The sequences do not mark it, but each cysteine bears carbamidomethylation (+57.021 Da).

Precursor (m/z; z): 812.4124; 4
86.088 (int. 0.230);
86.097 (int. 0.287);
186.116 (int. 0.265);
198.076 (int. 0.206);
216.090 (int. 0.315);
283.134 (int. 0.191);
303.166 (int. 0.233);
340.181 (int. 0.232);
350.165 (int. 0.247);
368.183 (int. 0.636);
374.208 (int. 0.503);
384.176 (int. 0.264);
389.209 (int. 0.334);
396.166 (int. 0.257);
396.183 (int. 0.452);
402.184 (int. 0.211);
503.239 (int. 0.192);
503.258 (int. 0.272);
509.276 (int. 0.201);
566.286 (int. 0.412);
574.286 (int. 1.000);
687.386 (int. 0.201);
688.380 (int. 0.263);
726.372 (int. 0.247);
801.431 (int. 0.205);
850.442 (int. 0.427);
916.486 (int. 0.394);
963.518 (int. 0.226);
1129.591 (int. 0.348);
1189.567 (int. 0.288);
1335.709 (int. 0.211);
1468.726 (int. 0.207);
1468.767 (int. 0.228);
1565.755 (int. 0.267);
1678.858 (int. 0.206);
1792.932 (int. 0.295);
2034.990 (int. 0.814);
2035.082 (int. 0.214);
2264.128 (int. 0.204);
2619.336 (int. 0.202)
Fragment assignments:
86.097 L/I immonium
374.208 y4
503.258 y5
574.286 y6
687.386 y7
850.442 y8
963.518 y9
1189.567 y21++
1335.709 y12
1565.755 y14
1678.858 y15
2034.990 y18
Best candidate: SVNTLLGLAN[Deamidated]DINQNLDDRSEIYIAEAGAR - 0.20; alternatively SVNTLLGLANDIN[Deamidated]QNLDDRSEIYIAEAGAR - 0.20; alternatively SVNTLLGLANDINQNLDDRSEIYIAEAGAR selected as M+1 - 0.15; alternatively SVNTLLGLANDINQN[Deamidated]LDDRSEIYIAEAGAR - 0.15

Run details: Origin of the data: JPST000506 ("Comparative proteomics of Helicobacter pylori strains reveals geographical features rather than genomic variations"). Experimental condition: organism: Helicobacter pylori. The proteins had been digested by trypsin.